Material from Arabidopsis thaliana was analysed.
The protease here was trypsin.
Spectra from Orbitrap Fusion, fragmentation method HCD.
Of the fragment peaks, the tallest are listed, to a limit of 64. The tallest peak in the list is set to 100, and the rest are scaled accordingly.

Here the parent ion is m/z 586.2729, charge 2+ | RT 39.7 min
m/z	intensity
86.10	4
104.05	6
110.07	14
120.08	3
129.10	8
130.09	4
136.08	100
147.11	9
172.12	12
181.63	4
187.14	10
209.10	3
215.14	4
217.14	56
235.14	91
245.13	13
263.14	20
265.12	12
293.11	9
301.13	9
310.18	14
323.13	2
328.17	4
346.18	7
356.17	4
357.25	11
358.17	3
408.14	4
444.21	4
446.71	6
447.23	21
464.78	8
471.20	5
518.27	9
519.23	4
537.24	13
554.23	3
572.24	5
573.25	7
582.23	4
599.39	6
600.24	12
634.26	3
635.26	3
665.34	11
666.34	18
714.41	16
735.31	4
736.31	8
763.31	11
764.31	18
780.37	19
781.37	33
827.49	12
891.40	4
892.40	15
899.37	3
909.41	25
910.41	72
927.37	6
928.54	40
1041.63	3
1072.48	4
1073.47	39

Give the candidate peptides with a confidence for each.
VYEDFAHYK
Match confidence: 99%

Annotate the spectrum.
147.11 [y1+], 310.18 [y2+], 447.23 [y3+], 518.27 [y4+], 665.34 [y5+], 780.37 [y6+], 909.41 [y7+], 1072.48 [y8+], 263.14 [b2+], 129.10 [y1-H2O+], 130.09 [y1-NH3+], 891.40 [y7-H2O+], 245.13 [b2-H2O+], 235.14 [a2+], 209.10 [internal AH], 265.12 [internal YE-CO], 293.11 [internal YE], 301.13 [internal HY], 356.17 [internal FAH], 408.14 [internal YED], 471.20 [internal DFAH], 519.23 [internal FAHY], 110.07 [imm. H], 120.08 [imm. F], 136.08 [imm. Y]